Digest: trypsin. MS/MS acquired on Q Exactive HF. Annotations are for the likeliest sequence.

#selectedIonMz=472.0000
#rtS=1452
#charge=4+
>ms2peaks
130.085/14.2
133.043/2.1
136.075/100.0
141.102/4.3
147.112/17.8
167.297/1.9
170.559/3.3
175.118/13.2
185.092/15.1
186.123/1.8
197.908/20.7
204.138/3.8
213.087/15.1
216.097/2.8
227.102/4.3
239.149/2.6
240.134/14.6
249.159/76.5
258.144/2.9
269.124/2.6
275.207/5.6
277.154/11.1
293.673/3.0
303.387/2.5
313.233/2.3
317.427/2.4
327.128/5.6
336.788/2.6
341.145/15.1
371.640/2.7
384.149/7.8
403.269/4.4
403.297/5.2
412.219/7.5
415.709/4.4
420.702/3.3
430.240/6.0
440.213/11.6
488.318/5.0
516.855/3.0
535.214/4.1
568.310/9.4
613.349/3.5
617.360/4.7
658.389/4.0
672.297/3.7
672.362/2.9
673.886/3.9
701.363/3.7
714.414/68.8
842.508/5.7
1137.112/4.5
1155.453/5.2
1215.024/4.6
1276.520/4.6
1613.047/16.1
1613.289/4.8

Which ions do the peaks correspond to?
m/z 147.112: y1 +K
m/z 275.207: y2 +K
m/z 488.318: y4 +NV
m/z 617.360: y5 +E
m/z 714.414: y6 +P
m/z 842.508: y7 +K
m/z 613.349: y11++
m/z 277.154: b2 +YI
m/z 130.085: y1-NH3
m/z 249.159: a2
m/z 185.092: int PD-CO
m/z 213.087: int PD
m/z 216.097: int SQ
m/z 227.102: int PE
m/z 269.124: int NGP
m/z 327.128: int PDN
m/z 341.145: int PEN
m/z 384.149: int PDNG
m/z 440.213: int IPDN
m/z 568.310: int PENVK
m/z 136.075: Imm-Y

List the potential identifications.
YIPDNGPASQKPENVKK (confidence 0.99)

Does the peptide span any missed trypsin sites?
Yes: after K16 (1 in all).

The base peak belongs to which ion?
What appears at m/z 136.075 is Imm-Y, namely the immonium ion of tyrosine.

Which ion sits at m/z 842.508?
m/z 842.508 is labelled y7, which refers to the last 7 residues (KPENVKK), charge 1+.

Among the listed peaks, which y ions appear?
y1, y2, y4, y5, y6, y7 and y11.